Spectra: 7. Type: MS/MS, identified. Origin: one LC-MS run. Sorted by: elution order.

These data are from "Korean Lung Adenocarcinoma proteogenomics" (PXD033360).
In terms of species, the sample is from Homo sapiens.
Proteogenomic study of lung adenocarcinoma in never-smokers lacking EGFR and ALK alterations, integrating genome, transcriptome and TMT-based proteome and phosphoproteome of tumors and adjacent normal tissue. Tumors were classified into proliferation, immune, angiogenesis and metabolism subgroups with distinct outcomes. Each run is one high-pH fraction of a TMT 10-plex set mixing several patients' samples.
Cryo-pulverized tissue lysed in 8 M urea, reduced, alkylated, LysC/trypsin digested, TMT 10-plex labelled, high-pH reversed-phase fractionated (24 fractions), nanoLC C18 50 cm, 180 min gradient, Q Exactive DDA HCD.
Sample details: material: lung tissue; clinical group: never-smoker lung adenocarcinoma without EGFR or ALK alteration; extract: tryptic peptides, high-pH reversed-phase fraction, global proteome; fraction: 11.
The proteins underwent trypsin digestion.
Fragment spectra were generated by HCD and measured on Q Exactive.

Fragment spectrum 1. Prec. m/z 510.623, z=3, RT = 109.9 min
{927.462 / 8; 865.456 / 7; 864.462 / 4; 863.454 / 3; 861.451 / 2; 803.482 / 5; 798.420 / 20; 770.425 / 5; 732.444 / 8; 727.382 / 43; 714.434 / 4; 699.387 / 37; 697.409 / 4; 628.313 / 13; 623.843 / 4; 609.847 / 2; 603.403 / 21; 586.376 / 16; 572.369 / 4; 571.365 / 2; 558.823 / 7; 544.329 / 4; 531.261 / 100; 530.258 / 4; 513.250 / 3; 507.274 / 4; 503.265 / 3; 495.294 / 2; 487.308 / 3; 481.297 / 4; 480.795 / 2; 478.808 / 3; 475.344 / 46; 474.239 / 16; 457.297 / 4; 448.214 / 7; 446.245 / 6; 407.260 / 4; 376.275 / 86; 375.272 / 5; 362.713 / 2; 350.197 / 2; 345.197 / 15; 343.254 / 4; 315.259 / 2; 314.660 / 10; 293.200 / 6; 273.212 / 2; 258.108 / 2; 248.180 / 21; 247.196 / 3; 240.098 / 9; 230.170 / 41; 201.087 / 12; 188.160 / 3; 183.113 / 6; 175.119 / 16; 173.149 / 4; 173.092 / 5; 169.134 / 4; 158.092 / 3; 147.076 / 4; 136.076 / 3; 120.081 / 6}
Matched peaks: 173.092 [int AE-CO] | 201.087 [int AE] | 230.170 [cleaved tag] | 240.098 [int EQ-H2O] | 258.108 [int EQ] | 345.197 [b1] | 376.275 [y1] | 446.245 [a2] | 474.239 [b2] | 475.344 [y2] | 503.265 [a3] | 513.250 [b3-H2O] | 531.261 [b3] | 586.376 [y3-NH3] | 603.403 [y3] | 628.313 [b4] | 699.387 [a5] | 714.434 [y4-H2O] | 727.382 [b5] | 732.444 [y4] | 770.425 [a6] | 798.420 [b6] | 803.482 [y5] | 927.462 [b7]
Peptide: (+229.16)-DEGPVAEQVK(+229.16)
Estimated confidence: 99%
Other contenders: none close

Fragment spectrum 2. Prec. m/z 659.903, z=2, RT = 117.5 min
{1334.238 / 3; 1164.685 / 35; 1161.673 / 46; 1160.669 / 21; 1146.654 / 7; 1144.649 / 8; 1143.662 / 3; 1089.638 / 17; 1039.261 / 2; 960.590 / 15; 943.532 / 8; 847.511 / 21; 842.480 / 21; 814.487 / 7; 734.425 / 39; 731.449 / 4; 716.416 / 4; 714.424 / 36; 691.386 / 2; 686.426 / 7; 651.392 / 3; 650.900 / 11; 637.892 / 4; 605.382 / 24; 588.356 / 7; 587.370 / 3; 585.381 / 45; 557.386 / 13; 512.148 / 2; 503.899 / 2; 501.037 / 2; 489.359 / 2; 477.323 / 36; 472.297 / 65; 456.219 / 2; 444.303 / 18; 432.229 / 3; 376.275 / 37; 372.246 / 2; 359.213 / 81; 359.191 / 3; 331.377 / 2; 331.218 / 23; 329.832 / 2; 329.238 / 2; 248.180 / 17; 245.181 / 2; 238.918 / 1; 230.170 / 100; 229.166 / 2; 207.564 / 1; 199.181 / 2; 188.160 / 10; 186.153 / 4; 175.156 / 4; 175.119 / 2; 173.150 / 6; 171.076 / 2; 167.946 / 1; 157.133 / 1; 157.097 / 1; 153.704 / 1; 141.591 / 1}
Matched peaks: 230.170 [cleaved tag] | 331.218 [a1] | 359.213 [b1] | 376.275 [y1] | 444.303 [a2] | 472.297 [b2] | 477.323 [y2] | 557.386 [a3] | 585.381 [b3] | 587.370 [y3-H2O] | 588.356 [y3-NH3] | 605.382 [y3] | 650.900 [precursor-H2O^2+] | 651.392 [precursor-NH3^2+] | 686.426 [a4] | 714.424 [b4] | 716.416 [y4-H2O] | 734.425 [y4] | 814.487 [a5] | 842.480 [b5] | 847.511 [y5] | 943.532 [b6] | 960.590 [y6]
Peptide: (+229.16)-ELIEQTK(+229.16)
Estimated confidence: 99%
Other contenders: none close

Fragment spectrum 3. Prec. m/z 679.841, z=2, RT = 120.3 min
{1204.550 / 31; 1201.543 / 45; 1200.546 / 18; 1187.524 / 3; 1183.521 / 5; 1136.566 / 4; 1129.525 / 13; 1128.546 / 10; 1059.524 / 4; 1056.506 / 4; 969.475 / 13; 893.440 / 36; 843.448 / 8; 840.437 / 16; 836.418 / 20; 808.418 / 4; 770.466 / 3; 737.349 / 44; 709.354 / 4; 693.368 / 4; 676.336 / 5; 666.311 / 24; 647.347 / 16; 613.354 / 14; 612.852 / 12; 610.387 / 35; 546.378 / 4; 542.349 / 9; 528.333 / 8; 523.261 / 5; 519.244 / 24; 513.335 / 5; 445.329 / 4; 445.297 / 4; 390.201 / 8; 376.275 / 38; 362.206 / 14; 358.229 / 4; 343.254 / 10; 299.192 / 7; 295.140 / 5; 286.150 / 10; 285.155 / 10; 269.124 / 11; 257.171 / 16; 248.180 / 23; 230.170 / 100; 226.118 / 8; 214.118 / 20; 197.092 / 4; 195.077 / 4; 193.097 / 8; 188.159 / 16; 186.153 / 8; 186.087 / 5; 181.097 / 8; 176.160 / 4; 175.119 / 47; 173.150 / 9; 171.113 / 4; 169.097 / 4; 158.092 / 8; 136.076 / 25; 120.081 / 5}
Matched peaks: 120.081 [immonium F] | 136.076 [immonium Y] | 158.092 [y1-NH3] | 175.119 [y1] | 230.170 [cleaved tag] | 286.150 [y2-NH3] | 362.206 [a1] | 390.201 [b1] | 519.244 [b2] | 523.261 [y4] | 666.311 [b3] | 676.336 [y6-NH3] | 693.368 [y6] | 709.354 [a4] | 737.349 [b4] | 808.418 [a5] | 836.418 [b5] | 840.437 [y7] | 893.440 [b6] | 969.475 [y8] | 1056.506 [b7]
Peptide: (+229.16)-C(+57.02)EFAVGYQR
Estimated confidence: 99%
Other contenders: none close

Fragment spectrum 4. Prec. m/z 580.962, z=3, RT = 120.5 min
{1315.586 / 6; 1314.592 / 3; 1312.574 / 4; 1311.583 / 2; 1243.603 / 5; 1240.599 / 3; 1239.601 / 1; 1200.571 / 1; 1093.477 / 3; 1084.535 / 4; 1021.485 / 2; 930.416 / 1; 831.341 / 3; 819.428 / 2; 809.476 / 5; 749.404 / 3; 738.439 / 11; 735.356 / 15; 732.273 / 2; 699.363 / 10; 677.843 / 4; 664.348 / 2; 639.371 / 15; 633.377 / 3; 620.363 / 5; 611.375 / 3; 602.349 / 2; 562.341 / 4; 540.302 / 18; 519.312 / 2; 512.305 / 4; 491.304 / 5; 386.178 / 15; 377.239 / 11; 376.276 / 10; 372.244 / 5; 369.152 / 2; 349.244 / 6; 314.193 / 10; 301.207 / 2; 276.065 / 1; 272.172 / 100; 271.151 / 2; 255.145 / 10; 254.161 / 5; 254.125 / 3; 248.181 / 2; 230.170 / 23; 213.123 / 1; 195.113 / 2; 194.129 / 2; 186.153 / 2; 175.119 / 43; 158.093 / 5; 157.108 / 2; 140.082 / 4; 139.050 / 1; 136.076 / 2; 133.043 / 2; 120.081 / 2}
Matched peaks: 120.081 [immonium F] | 133.043 [immonium C(cam)] | 136.076 [immonium Y] | 157.108 [y1-H2O] | 158.093 [y1-NH3] | 175.119 [y1] | 230.170 [cleaved tag] | 254.161 [y2-H2O] | 255.145 [y2-NH3] | 271.151 [int NR] | 272.172 [y2] | 276.065 [int C(+57.02)D] | 349.244 [a1] | 377.239 [b1] | 386.178 [int DNR] | 512.305 [a2] | 540.302 [b2] | 611.375 [a3] | 639.371 [b3] | 677.843 [b9^2+] | 735.356 [b10^2+] | 738.439 [b4] | 809.476 [b5] | 1084.535 [b7]
Peptide: (+229.16)-FYVVAC(+57.02)DNRDPR
Estimated confidence: 99%
Other contenders: none close

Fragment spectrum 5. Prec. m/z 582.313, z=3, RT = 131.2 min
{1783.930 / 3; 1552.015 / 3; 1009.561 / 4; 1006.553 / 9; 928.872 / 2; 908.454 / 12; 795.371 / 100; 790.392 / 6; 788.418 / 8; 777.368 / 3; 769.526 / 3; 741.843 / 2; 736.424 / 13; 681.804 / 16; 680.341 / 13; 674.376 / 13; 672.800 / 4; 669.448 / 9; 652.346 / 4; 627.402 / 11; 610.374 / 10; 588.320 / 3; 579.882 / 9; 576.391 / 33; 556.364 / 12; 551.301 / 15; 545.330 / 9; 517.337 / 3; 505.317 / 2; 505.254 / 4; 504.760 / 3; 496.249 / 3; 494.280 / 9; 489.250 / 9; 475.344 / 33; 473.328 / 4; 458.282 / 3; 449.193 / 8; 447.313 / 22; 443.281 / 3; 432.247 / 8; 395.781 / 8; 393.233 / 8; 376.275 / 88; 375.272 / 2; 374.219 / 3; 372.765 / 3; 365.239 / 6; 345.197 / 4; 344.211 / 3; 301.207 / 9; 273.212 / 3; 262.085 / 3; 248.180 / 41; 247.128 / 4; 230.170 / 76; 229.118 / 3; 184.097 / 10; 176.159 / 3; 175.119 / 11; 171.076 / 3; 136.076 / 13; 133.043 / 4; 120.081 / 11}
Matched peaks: 133.043 [immonium C(cam)] | 136.076 [immonium Y] | 229.118 [int DL] | 230.170 [cleaved tag] | 262.085 [int TC(+57.02)] | 365.239 [a1] | 376.275 [y1] | 393.233 [b1] | 475.344 [y2] | 494.280 [b2] | 551.301 [b3] | 576.391 [y3] | 652.346 [a4] | 680.341 [b4] | 736.424 [y4] | 777.368 [b5-H2O] | 795.371 [b5] | 908.454 [b6]
Peptide: (+229.16)-YTGEDLTC(+57.02)TVK(+229.16)
Estimated confidence: 99%
Other contenders: none close

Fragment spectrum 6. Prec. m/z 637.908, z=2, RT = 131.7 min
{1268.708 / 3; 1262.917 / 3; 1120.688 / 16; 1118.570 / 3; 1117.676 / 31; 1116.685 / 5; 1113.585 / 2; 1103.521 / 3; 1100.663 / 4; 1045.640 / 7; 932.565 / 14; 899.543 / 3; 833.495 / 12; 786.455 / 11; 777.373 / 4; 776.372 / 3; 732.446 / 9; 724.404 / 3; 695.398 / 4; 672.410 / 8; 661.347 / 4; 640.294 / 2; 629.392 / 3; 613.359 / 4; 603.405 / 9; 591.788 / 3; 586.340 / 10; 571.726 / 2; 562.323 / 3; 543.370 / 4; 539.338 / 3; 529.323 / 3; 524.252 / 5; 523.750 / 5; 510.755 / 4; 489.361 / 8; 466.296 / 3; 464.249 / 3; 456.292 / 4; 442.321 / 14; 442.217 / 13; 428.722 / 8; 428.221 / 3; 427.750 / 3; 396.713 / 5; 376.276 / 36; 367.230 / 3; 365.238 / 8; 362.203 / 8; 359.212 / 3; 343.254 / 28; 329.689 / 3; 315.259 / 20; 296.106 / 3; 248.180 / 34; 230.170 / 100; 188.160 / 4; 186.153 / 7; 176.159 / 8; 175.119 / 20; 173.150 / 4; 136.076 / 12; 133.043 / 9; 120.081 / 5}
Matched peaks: 230.170 [cleaved tag] | 315.259 [a1] | 343.254 [b1] | 376.276 [y1] | 442.321 [b2] | 489.361 [y2] | 543.370 [b3] | 603.405 [y3] | 629.392 [precursor-NH3^2+] | 672.410 [b4] | 732.446 [y4] | 786.455 [b5] | 833.495 [y5] | 899.543 [b6] | 932.565 [y6]
Peptide: (+229.16)-LVTENLK(+229.16)
Estimated confidence: 99%
Other contenders: none close

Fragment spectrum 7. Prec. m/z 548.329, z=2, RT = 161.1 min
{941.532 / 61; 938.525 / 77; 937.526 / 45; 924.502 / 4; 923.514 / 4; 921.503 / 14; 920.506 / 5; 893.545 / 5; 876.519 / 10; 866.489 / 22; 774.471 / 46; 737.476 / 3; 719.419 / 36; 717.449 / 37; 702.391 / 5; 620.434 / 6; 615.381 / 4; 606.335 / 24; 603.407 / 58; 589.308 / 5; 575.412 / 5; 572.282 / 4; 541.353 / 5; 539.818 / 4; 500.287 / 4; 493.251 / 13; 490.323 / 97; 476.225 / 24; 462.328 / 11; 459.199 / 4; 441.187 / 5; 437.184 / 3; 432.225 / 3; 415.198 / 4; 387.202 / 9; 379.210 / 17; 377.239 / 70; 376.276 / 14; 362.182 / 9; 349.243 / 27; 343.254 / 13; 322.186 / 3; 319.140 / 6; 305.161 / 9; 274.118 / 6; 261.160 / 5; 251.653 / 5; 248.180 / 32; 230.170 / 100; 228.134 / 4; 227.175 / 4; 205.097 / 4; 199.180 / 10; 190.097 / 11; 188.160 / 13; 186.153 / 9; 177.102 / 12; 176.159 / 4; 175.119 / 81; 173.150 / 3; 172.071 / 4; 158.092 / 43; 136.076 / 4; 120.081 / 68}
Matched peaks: 120.081 [immonium F] | 158.092 [y1-NH3] | 172.071 [int NG] | 175.119 [y1] | 177.102 [int GF-CO] | 199.180 [int LL-CO] | 205.097 [int GF] | 227.175 [int LL] | 228.134 [int LN] | 230.170 [cleaved tag] | 305.161 [y2-NH3] | 319.140 [int NGF] | 322.186 [y2] | 349.243 [a1] | 362.182 [y3-NH3] | 377.239 [b1] | 379.210 [y3] | 432.225 [int LNGF] | 462.328 [a2] | 476.225 [y4-NH3] | 490.323 [b2] | 493.251 [y4] | 539.818 [precursor-NH3^2+] | 575.412 [a3] | 589.308 [y5-NH3] | 603.407 [b3] | 606.335 [y5] | 702.391 [y6-NH3] | 717.449 [b4] | 719.419 [y6] | 774.471 [b5]
Peptide: (+229.16)-FLLNGFR
Estimated confidence: 99%
Other contenders: none close